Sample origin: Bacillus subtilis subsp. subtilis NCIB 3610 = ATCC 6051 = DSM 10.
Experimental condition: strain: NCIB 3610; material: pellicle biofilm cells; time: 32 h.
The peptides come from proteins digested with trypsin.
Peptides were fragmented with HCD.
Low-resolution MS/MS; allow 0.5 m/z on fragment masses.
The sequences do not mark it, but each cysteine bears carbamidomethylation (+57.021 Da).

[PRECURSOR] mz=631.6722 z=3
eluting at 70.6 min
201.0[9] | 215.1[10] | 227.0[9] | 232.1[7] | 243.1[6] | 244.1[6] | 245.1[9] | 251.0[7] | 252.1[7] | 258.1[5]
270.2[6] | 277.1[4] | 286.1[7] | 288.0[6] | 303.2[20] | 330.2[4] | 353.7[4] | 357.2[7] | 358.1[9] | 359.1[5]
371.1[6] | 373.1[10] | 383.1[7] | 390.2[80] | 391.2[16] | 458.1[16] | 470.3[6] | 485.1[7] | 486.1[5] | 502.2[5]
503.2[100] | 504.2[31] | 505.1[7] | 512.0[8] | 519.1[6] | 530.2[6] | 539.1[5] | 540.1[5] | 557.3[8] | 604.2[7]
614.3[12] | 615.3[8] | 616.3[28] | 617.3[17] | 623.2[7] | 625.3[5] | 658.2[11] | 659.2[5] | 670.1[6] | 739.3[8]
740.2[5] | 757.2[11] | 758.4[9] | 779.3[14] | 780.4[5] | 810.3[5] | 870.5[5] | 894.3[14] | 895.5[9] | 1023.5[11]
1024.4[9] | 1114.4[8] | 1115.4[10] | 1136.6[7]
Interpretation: SLSLEQVLEDYIISAGR [99%]
PTMs: none; Error: +3.0 ppm; Explained intensity: 64%; Bonds covered: 13 of 16; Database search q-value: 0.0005; Species: Bacillus subtilis; Measured neutral mass: 1891.995 Da; Stretches of unproven order: S1-L2, L4-E5, G16-R17
Fragment ions:
503.2,y5
390.2,y4
504.2,y5 isotope
616.3,y6
303.2,y3
391.2,y4 isotope
779.3,y7
894.3,y8
1023.5,y9
757.2,b7
658.2,b6
373.1,y4-NH3 or a4
215.1,y2-NH3
201.0,b2
1024.4,y9 isotope
895.5,y8 isotope
739.3,b7-H2O
1114.4,b10
286.1,y3-NH3
383.1,b4-H2O
1136.6,y10
485.1,y5-H2O
232.1,y2
288.0,b3
530.2,b5
659.2,b6 isotope
780.4,y7 isotope
870.5,b8